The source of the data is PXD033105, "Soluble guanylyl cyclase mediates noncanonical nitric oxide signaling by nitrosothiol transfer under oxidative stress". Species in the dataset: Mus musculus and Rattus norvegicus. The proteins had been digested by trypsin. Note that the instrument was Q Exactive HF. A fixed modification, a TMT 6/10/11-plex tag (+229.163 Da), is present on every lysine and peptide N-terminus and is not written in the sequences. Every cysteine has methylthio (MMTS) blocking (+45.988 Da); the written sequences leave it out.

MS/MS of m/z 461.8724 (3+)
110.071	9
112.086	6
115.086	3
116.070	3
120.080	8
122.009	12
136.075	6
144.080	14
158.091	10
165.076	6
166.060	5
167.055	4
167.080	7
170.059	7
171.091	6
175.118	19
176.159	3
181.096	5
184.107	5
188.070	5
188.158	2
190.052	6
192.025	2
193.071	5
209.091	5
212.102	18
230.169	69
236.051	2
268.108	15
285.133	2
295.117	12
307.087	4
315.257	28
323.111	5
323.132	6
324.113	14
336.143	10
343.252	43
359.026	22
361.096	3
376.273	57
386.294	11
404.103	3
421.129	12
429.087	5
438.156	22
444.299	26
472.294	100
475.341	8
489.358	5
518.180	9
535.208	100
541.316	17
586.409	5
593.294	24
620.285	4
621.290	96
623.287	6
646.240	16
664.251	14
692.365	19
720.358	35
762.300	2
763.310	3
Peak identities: y1 +R 175.118, y2 +C 324.113, y3 +N 438.156, y4 +P 535.208, y4++ 268.108, y5 +E 664.251, b1 +L 343.252, b2 +E 472.294, b3 +C 621.290, b4 +V 720.358, y1-NH3 158.091, y2-NH3 307.087, y3-NH3 421.129, y4-NH3 518.180, y5-H2O 646.240, a1 315.257, a2 444.299, a3 593.294, a4 692.365, internal PN-CO 184.107, internal PN 212.102, internal PNC 361.096, R-NH3 immonium 112.086, tag ion 230.169
Candidate peptides:
- LECVEPNCR [99%]
PTMs: only the fixed ones; Elemental formula: C52[13C]4H95N14[15N]O17S4; Mass error: -4.6 ppm; Precursor neutral mass: 1382.595 Da